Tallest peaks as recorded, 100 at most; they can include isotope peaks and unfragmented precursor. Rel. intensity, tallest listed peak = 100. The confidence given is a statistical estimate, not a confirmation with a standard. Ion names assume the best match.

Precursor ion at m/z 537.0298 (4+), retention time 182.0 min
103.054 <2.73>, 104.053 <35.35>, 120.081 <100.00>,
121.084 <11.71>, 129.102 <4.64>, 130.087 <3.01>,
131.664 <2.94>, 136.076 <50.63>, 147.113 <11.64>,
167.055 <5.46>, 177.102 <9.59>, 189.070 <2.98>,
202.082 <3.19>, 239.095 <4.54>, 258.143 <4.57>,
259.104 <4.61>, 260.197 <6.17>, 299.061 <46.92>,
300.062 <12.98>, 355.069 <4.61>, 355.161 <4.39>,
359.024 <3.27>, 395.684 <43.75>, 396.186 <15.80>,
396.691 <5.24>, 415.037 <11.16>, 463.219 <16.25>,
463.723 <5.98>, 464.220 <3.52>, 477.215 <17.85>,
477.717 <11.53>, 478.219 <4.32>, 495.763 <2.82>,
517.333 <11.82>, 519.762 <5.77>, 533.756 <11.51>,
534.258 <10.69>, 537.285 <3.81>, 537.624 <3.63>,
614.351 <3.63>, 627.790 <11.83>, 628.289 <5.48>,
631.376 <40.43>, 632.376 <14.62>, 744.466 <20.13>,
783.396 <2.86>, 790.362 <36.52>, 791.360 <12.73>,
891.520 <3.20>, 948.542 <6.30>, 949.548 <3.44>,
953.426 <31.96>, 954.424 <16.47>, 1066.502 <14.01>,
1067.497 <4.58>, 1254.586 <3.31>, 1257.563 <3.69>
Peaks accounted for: 104.053: imm M, 120.081: imm F, 121.084: imm F 13C, 129.102: y1-H2O+, 130.087: y1-NH3+, 136.076: imm Y, 147.113: y1+, 189.070: int MG, 202.082: int NS, 258.143: int SGI, 259.104: int NSG, 260.197: y2+, 395.684: b6++, 396.186: b6++ 13C, 396.691: b6++ 13C2, 477.215: b7++, 477.717: b7++ 13C, 478.219: b7++ 13C2, 517.333: y5+, 533.756: b8++, 534.258: b8++ 13C, 614.351: y6-NH3+, 627.790: b10++, 628.289: b10++ 13C, 631.376: y6+, 632.376: y6+ 13C, 744.466: y7+, 790.362: b6+, 791.360: b6+ 13C, 891.520: y8+, 948.542: y9+, 949.548: y9+ 13C, 953.426: b7+, 954.424: b7+ 13C, 1066.502: b8+, 1067.497: b8+ 13C, 1254.586: b10+
Best match: RHFFSDYLMGFINSGILK 99%
Theoretical neutral mass: 2144.0877 Da
Precursor error: +1.1 ppm
Precursor neutral mass: 2144.090 Da

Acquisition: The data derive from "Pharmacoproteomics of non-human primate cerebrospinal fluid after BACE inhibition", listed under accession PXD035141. The origin of the sample is Macaca mulatta. Conditions of this sample: material: cerebrospinal fluid. The proteins had been digested by trypsin. The mass spectrometer used was Q Exactive, with HCD as the fragmentation method.